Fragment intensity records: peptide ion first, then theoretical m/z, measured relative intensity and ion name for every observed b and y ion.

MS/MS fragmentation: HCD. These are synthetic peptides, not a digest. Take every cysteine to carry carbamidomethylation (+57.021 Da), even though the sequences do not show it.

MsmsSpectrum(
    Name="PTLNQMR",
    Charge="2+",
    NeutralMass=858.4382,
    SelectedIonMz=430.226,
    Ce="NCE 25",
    peak_list={175.1190: (10, "y1"), 199.1077: (29, "b2"), 306.1594: (6, "y2"), 312.1918: (1, "b3"), 331.1761: (1, "y5^2+"), 381.7000: (3, "y6^2+"), 426.2347: (1, "b4"), 434.2180: (8, "y3"), 548.2609: (38, "y4"), 661.3450: (95, "y5"), 685.3338: (31, "b6"), 762.3927: (100, "y6")}
)

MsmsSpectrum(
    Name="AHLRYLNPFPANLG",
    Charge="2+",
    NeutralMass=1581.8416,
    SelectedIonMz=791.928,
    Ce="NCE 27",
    peak_list={209.1033: (8, "b2"), 434.7430: (13, "b7^2+"), 471.2562: (48, "y5"), 483.2694: (19, "b8^2+"), 556.8036: (13, "b9^2+"), 605.3300: (8, "b10^2+"), 640.8486: (12, "b11^2+"), 641.3518: (13, "b5"), 697.8701: (23, "b12^2+"), 715.3774: (15, "y7"), 754.4120: (41, "b13^2+"), 754.4359: (41, "b6"), 829.4203: (7, "y8"), 868.4788: (39, "b7"), 1112.6000: (100, "b9"), 1280.6898: (8, "b11")}
)

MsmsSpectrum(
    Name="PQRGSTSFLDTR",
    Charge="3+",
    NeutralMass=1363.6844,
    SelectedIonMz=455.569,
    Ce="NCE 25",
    peak_list={175.1190: (4, "y1"), 191.6135: (1, "b3^2+"), 220.1242: (1, "b4^2+"), 226.1186: (3, "b2"), 252.6425: (7, "y4^2+"), 263.6403: (5, "b5^2+"), 276.1666: (100, "y2"), 314.1641: (11, "b6^2+"), 326.1767: (9, "y5^2+"), 357.6801: (17, "b7^2+"), 369.6927: (2, "y6^2+"), 382.2197: (2, "b3"), 391.1936: (45, "y3"), 431.2143: (17, "b8^2+"), 439.2412: (1, "b4"), 487.7563: (6, "b9^2+"), 504.2776: (58, "y4"), 526.2732: (5, "b5"), 545.2698: (56, "b10^2+"), 570.2938: (8, "y10^2+"), 627.3209: (9, "b6"), 634.3231: (29, "y11^2+"), 651.3461: (31, "y5"), 714.3529: (18, "b7"), 738.3781: (16, "y6"), 839.4258: (2, "y7"), 861.4213: (19, "b8")}
)

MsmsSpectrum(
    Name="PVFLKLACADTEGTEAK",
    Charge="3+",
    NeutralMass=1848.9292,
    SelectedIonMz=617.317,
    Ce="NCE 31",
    peak_list={147.1128: (38, "y1"), 197.1284: (67, "b2"), 218.1499: (20, "y2"), 344.1969: (20, "b3"), 505.2617: (29, "y5"), 541.2269: (7, "y10^2+"), 558.2995: (9, "b10^2+"), 608.8234: (25, "b11^2+"), 634.3043: (20, "y6"), 697.3350: (45, "y13^2+"), 735.3519: (37, "y7"), 753.8771: (25, "y14^2+"), 827.4113: (100, "y15^2+"), 850.3788: (23, "y8"), 876.9455: (38, "y16^2+"), 921.4160: (23, "y9"), 1081.4467: (28, "y10"), 1152.4838: (31, "y11"), 1265.5677: (21, "y12")}
)

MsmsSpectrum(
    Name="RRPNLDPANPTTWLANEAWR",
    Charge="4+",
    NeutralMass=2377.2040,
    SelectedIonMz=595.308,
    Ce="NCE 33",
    peak_list={175.1190: (27, "y1"), 361.1983: (10, "y2"), 376.7117: (95, "b6^2+"), 425.2381: (9, "b7^2+"), 432.2354: (19, "y3"), 460.7567: (31, "b8^2+"), 517.7781: (100, "b9^2+"), 561.2780: (9, "y4"), 566.3045: (9, "b10^2+"), 616.8284: (15, "b11^2+"), 667.3522: (27, "b12^2+"), 675.3209: (30, "y5"), 746.3580: (78, "y6"), 752.4162: (33, "b6"), 760.3918: (14, "b13^2+"), 859.4421: (33, "y7"), 1045.5214: (19, "y8"), 1146.5691: (15, "y9")}
)